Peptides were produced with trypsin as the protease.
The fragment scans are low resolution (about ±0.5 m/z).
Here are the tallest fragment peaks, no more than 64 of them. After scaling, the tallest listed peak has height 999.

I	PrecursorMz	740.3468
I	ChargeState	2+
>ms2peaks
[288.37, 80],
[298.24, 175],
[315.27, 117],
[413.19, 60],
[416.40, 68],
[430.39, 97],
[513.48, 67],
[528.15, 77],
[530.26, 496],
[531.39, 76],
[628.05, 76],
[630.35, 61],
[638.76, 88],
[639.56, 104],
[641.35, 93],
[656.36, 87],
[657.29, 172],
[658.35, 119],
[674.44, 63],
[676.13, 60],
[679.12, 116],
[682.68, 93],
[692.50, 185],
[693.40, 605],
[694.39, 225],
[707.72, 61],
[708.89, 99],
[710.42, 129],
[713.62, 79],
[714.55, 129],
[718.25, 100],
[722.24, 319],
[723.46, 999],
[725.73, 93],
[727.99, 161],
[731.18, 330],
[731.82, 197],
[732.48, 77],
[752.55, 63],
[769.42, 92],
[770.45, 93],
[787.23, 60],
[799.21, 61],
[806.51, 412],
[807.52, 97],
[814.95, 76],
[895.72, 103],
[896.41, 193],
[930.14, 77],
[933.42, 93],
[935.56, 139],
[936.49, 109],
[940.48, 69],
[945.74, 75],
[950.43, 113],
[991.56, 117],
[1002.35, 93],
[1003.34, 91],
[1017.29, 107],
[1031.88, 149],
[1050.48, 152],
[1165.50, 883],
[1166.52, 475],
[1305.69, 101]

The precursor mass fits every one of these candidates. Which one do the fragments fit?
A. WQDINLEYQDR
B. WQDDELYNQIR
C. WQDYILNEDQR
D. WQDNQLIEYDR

Candidate B.

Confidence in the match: secure, 99%
What each peak is:
  288.37 y2
  298.24 b2-NH3
  315.27 b2
  413.19 b3-NH3
  416.40 y3
  430.39 b3
  513.48 y4-NH3
  528.15 b4-NH3
  530.26 y4
  531.39 y4 13C
  656.36 b5-H2O
  657.29 b5-NH3
  674.44 b5
  693.40 y5
  694.39 y5 13C
  731.18 p-H2O++
  769.42 b6-H2O
  770.45 b6-NH3
  787.23 b6
  806.51 y6
  807.52 y6 13C
  933.42 b7-NH3
  935.56 y7
  950.43 b7
  1050.48 y8
  1165.50 y9
  1166.52 y9 13C
  1305.69 b10